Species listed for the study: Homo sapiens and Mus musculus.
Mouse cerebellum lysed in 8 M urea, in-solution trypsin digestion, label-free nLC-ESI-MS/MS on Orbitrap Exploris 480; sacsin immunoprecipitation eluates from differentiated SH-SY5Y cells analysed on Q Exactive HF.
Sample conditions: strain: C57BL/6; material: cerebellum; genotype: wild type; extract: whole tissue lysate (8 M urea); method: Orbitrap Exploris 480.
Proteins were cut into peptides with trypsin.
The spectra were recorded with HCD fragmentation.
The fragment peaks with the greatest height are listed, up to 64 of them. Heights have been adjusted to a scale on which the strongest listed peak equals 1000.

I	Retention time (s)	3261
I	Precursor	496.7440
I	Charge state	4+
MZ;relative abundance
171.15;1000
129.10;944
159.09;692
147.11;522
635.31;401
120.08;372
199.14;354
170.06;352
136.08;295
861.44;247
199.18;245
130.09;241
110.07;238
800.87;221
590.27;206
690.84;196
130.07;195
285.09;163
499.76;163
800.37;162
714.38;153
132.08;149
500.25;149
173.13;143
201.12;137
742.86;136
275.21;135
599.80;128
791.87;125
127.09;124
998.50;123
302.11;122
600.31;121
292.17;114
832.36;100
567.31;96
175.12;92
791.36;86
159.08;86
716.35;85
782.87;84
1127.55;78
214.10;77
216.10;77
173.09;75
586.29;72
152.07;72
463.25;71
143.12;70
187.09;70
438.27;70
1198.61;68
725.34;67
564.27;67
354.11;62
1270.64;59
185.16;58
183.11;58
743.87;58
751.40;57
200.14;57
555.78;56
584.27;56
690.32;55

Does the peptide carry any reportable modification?
No, none to report.

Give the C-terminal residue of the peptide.
That is lysine (K).

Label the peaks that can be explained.
H immonium 110.07
F immonium 120.08
y1-H2O 129.10
y1-NH3 130.09
Y immonium 136.08
y1 147.11
W immonium 159.09
a2 171.15
b2 199.14
internal SQ 216.10
y2 275.21
internal YK 292.17
internal WD 302.11
y3 438.27
y7++ 499.76
b4 500.25
y8++ 564.27
y4 567.31
y9++ 599.80
y10++ 635.31
y11-NH3++ 690.84
y5 714.38
y12++ 742.86
y13++ 800.37
y13++ 13C 800.87
y6 861.44
y7 998.50
y8 1127.55

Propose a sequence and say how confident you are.
VVWDSQAAEHFFEYKK
Chance of being right: 99%

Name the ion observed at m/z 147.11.
The ion at m/z 147.11 is y1, corresponding to the last residue (K), charge 1+.